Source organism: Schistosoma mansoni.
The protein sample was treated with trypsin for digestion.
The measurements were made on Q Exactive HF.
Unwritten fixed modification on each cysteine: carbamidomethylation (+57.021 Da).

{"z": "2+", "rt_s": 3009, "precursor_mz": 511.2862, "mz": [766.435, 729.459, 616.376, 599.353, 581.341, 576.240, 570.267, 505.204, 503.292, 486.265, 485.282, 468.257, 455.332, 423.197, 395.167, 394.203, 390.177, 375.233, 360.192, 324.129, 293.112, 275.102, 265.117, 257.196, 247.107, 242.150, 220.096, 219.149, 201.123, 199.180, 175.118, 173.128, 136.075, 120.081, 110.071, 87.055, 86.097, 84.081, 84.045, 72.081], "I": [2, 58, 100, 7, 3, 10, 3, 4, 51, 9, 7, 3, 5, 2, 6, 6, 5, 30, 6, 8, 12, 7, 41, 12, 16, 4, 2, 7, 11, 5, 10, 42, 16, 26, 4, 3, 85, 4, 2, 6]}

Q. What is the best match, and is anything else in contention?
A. EYILQSLR
Certainty: high, 99%

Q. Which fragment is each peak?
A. 175.118 y(1)+, 375.233 y(3)+, 503.292 y(4)+, 616.376 y(5)+, 729.459 y(6)+, 293.112 b(2)+, 485.282 y(4)-H2O+, 486.265 y(4)-NH3+, 599.353 y(5)-NH3+, 275.102 b(2)-H2O+, 265.117 a(2)+, 173.128 int SL-CO, 201.123 int SL, 242.150 int LQ, 84.045 immonium E-H2O, 86.097 immonium L/I, 136.075 immonium Y

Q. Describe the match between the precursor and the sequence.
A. From the calculated m/z, 511.2875, an error of -2.5 ppm follows.